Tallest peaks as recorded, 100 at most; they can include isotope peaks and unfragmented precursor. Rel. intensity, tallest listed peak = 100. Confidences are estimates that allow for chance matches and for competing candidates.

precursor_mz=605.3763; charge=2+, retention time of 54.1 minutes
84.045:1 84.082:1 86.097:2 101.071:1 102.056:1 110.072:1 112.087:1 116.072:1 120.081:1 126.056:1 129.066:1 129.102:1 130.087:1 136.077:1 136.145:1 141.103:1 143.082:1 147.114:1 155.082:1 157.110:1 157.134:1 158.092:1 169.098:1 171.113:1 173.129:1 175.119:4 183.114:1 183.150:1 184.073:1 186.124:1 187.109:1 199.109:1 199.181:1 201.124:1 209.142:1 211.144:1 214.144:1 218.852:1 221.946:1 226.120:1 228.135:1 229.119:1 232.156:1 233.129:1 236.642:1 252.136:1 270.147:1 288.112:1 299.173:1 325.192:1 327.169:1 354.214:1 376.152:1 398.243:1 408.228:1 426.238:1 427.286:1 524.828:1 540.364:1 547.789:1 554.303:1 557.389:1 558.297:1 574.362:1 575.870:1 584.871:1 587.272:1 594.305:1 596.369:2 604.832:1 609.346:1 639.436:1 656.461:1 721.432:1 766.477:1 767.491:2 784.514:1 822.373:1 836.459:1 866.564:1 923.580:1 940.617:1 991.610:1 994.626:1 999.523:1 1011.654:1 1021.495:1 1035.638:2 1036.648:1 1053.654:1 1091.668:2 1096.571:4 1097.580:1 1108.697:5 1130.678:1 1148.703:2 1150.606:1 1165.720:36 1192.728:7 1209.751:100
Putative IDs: {"TPAGVQVILRR": 0.90}
PTMs: none; Chemical formula: C53H96N18O14; Error: +2.2 ppm; Matched intensity: 66%; From protein: Large ribosomal subunit protein bL34m (MRPL34, Q9BQ48); Measured neutral mass: 1208.738 Da; Stretches of unproven order: I8-R10
Identified fragments: 84.045 (imm. Q-NH3), 86.097 (imm. L/I), 101.071 (imm. Q), 112.087 (imm. R-NH3), 157.110 (y1-H2O), 158.092 (y1-NH3), 171.113 (a2), 175.119 (y1), 199.109 (b2), 252.136 (b3-H2O), 270.147 (b3), 299.173 (a4), 327.169 (b4), 398.243 (a5), 408.228 (b5-H2O), 426.238 (b5), 427.286 (y3-NH3), 540.364 (y4-NH3), 554.303 (b6), 557.389 (y4), 596.369 (precursor-H2O^2+), 639.436 (y5-NH3), 656.461 (y5), 767.491 (y6-NH3), 784.514 (y6), 866.564 (y7-NH3), 923.580 (y8-NH3), 940.617 (y8), 994.626 (y9-NH3), 1011.654 (y9), 1035.638 (b10), 1036.648 (b10 13C), 1091.668 (y10-NH3), 1108.697 (y10), 1209.751 (precursor)

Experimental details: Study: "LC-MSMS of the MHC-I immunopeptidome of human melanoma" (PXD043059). Organism of origin: Homo sapiens. Recorded for this sample: extract: MHC class I immunoprecipitated peptides. Digestion: none; peptides measured without protease treatment. Instrument = orbitrap.